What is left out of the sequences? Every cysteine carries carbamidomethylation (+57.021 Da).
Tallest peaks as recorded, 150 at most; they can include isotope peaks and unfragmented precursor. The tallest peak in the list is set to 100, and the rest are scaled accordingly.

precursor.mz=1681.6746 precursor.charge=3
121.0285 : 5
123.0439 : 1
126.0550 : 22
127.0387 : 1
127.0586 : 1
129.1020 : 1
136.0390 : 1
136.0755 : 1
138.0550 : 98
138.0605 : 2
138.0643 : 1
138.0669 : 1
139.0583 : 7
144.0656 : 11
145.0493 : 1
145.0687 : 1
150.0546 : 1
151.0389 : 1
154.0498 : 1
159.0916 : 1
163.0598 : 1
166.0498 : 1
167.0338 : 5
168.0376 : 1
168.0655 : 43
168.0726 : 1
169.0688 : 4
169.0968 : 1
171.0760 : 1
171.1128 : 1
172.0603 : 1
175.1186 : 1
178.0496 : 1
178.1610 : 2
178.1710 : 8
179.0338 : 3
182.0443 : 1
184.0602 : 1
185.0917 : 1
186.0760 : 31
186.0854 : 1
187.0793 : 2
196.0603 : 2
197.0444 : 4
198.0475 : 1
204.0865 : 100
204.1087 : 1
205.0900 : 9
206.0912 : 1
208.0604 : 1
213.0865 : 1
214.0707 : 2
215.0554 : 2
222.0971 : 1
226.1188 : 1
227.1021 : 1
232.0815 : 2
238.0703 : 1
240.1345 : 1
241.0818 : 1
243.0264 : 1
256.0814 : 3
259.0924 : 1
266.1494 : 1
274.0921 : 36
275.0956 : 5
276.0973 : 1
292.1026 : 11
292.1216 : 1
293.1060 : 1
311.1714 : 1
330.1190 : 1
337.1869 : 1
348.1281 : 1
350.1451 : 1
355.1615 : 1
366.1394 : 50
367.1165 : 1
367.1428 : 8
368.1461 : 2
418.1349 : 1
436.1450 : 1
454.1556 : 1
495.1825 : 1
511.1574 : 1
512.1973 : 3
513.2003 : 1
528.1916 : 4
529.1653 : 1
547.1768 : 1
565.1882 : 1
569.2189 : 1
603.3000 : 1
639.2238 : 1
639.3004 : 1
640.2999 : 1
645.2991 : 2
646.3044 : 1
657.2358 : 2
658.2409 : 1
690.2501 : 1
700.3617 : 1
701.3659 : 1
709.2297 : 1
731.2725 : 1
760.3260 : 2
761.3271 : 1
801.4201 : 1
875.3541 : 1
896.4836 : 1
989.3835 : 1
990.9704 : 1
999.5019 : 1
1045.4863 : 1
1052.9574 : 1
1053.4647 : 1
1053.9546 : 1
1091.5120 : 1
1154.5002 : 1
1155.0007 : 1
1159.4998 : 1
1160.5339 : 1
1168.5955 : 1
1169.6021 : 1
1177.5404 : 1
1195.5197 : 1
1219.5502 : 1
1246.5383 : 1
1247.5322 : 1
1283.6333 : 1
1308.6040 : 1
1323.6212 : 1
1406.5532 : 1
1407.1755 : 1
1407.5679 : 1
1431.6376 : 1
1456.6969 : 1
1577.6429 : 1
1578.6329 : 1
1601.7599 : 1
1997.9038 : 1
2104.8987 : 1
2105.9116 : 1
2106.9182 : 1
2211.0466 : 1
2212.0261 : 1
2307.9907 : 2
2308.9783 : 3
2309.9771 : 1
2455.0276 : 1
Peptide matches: unidentified

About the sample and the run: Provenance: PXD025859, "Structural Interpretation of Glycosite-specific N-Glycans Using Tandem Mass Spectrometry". The study develops StrucGP, an algorithm for interpreting site-specific N-glycan structures on intact glycopeptides from tandem mass spectra. Intact glycopeptides from mouse brain, Drosophila cells and a mixture of four standard glycoproteins were analysed, using different combinations of desalting and enrichment columns and exoglycosidase digestions (sialidase, fucosidase, hexosaminidase, galactosidase) to validate the structure assignments. Sample conditions: organism: Mus musculus; material: brain; treatment: untreated; extract: C18 desalting, MAX then HILIC glycopeptide enrichment. Proteins were proteolysed with trypsin. Acquisition: HCD on Orbitrap Fusion Lumos.